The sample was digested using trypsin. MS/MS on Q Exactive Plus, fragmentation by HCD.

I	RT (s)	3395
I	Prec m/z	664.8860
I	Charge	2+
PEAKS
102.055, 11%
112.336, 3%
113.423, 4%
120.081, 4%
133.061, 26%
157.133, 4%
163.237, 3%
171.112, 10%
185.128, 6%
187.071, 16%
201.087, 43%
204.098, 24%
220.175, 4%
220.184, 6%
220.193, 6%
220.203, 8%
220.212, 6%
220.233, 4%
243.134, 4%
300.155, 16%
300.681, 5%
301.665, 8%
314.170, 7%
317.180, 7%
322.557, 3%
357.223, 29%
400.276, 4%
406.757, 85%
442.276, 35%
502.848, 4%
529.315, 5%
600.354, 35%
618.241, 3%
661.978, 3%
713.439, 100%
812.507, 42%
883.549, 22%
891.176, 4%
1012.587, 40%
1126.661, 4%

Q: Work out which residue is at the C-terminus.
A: N (asparagine).

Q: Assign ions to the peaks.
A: Imm-E (102.055); y1 (133.061); int(AI-CO) (157.133); int(VA) (171.112); int(AI) (185.128); y2-NH3 (187.071); int(EA) (201.087); y2 (204.098); int(EL) (243.134); y3-NH3 (300.155); int(EAI) (314.170); y3 (317.180); b2 (400.276); b3 (529.315); b4 (600.354); b5 (713.439); b6 (812.507); b7 (883.549); b8 (1012.587)

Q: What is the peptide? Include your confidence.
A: [+229.1629]-AVEAIVAELAN (prob. 99%)

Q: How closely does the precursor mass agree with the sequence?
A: With a calculated m/z of 664.8848, the error comes to +1.8 ppm.

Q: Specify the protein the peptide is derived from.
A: Chaperonin GroEL (groL, A0A6P1ZMB9), residues 122 to 132.

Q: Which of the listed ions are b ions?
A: b2, b3, b4, b5, b6, b7 and b8.